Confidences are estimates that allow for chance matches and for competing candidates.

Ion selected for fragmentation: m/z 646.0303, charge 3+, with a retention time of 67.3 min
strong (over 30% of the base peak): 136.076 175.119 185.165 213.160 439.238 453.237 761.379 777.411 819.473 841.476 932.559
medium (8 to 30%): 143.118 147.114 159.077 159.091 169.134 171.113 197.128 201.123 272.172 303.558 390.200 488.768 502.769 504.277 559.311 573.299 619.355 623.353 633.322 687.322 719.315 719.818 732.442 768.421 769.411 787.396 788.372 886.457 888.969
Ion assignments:
175.119: y1
185.165: internal-VL-CO
201.123: internal-LS
213.160: internal-VL
453.237: b7++
502.769: b8++
559.311: b9++
619.355: y5
732.442: y6
768.421: b6
777.411: y13++
819.473: y7
841.476: y14++
932.559: y8
Best candidate: [Formyl]-IIKPC[Propionamide]NHVLSLSFPIR
Certainty: medium
Neutral mass: 1935.069 Da

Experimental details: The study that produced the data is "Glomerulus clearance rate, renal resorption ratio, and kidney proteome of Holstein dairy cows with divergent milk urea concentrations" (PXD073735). Taxonomy: Bos taurus. The sample: strain: German Holstein; material: kidney cortex and medulla; medium: total mixed ration, 15% crude protein. The digestion used trypsin. The instrument was Q Exactive HF.